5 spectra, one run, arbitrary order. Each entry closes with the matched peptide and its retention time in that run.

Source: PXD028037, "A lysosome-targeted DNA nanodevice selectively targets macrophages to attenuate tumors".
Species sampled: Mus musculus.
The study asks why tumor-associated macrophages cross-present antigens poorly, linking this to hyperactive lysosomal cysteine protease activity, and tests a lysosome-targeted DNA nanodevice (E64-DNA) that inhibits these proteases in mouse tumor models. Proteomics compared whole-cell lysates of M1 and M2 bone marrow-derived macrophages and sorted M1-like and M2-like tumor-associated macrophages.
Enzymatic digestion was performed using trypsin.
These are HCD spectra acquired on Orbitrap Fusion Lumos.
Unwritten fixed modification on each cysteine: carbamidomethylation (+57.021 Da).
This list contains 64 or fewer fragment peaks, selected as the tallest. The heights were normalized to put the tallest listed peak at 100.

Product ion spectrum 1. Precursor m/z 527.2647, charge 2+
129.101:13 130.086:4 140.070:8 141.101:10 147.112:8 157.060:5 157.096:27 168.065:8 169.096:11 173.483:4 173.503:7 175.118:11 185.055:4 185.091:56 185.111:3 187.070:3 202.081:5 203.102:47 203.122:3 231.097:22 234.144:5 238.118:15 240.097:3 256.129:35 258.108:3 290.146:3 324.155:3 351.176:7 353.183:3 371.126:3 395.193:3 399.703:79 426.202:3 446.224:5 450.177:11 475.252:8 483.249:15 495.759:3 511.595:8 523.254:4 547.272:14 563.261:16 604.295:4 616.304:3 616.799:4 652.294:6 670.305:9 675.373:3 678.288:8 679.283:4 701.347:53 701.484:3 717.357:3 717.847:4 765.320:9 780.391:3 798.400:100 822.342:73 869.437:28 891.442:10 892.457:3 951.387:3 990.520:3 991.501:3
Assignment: SPAPPEAQEK 99%
Peak assignments:
129.101,y1-H2O
130.086,y1-NH3
141.101,internal-PA-CO
147.112,y1
157.096,a2
169.096,internal-PA
185.091,b2
238.118,b3-H2O
240.097,internal-QE-H2O
256.129,b3
258.108,internal-QE
324.155,internal-PPE
351.176,y6^2+
353.183,b4
395.193,internal-APPE
399.703,y7^2+
426.202,internal-PEAQ
475.252,y4
523.254,internal-PPEAQ
604.295,y5
652.294,internal-PPEAQE
701.347,y6
780.391,y7-H2O
798.400,y7
869.437,y8
tR = 23.0 min

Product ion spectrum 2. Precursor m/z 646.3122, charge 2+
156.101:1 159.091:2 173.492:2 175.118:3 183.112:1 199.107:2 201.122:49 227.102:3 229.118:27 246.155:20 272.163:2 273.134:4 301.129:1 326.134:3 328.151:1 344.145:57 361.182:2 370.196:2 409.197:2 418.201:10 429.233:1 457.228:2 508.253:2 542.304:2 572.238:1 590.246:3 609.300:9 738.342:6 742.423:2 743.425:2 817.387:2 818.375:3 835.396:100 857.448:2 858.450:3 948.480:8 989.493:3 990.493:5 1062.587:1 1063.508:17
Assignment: DIDLPETFDAR 99%
Peak assignments:
175.118,y1
199.107,internal-PE-CO
201.122,a2
227.102,internal-PE
229.118,b2
246.155,y2
326.134,b3-H2O
328.151,internal-PET
344.145,b3
361.182,y3
409.197,y7-H2O^2+
418.201,y7^2+
429.233,a4
457.228,b4
508.253,y4
590.246,internal-PETFD
609.300,y5
738.342,y6
817.387,y7-H2O
818.375,y7-NH3
835.396,y7
948.480,y8
1063.508,y9
tR = 117.5 min

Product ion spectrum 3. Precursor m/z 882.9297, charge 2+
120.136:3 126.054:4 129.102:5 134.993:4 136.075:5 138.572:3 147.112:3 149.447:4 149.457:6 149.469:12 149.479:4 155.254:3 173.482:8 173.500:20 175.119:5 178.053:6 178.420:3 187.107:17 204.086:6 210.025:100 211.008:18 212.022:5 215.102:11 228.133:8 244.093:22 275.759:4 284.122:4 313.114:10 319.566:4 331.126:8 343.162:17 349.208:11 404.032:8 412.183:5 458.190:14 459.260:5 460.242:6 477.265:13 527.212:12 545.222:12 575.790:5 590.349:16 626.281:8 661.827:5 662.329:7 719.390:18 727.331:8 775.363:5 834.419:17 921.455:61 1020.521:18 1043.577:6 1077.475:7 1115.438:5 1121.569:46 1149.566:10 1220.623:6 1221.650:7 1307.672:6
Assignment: DVQDSVTVSN(+0.98)EIQTTK 99%
Peak assignments:
129.102,y1-H2O
147.112,y1
187.107,a2
215.102,b2
228.133,internal-VQ
244.093,internal-QD
313.114,internal-QDS-H2O
331.126,internal-QDS
343.162,b3
349.208,y3
458.190,b4
459.260,y4-H2O
460.242,y4-NH3
477.265,y4
527.212,b5-H2O
545.222,b5
590.349,y5
626.281,b6-H2O
719.390,y6
727.331,b7-H2O
834.419,y7
921.455,y8
1020.521,y9
1121.569,y10
1220.623,y11
1307.672,y12
tR = 71.9 min

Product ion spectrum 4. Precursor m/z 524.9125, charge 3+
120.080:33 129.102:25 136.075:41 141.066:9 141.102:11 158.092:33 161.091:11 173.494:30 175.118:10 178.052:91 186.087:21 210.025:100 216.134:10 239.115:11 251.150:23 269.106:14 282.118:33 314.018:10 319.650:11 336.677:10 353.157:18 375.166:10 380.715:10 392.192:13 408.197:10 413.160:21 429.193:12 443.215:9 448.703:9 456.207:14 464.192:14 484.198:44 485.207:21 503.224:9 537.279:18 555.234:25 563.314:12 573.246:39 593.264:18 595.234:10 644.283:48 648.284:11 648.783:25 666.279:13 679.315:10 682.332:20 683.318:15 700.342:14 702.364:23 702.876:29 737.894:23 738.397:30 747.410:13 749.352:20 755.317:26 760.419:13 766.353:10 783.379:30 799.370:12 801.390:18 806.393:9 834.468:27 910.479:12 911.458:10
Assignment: NAIHTYTQAGSHMAA 99%
Peak assignments:
136.075,Imm-Y
158.092,a2
161.091,y2
186.087,b2
282.118,internal-GSH
353.157,internal-AGSH
392.192,b7-H2O^2+
413.160,internal-GSHM
429.193,y4
503.224,internal-HTYT
537.279,b5
555.234,y6-H2O
573.246,y6
644.283,y7
682.332,b6-H2O
683.318,b6-NH3
700.342,b6
755.317,y8-NH3
783.379,b7-H2O
801.390,b7
tR = 48.2 min

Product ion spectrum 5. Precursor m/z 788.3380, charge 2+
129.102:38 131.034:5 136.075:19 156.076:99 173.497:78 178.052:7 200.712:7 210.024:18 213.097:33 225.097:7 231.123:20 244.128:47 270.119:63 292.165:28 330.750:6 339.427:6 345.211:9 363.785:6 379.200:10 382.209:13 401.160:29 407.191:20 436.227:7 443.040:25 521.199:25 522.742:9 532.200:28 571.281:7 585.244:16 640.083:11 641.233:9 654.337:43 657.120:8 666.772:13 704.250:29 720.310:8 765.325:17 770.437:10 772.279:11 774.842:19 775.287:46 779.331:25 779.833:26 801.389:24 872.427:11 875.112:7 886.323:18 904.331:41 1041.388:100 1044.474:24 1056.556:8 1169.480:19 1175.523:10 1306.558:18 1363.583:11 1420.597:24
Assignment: SGVYKHEAGDMMGGH 99%
Peak assignments:
136.075,Imm-Y
156.076,y1
213.097,y2
244.128,b3
270.119,y3
292.165,internal-YK
379.200,a4
401.160,y4
407.191,b4
521.199,y10^2+
522.742,b10^2+
532.200,y5
585.244,y11^2+
654.337,b6-H2O
666.772,y12^2+
704.250,y7
775.287,y8
779.331,prec-H2O^2+
779.833,prec-NH3^2+
801.389,b7
872.427,b8
886.323,y9-H2O
904.331,y9
1041.388,y10
1044.474,b10
1169.480,y11
1175.523,b11
1306.558,b12
1363.583,b13
1420.597,b14
tR = 31.6 min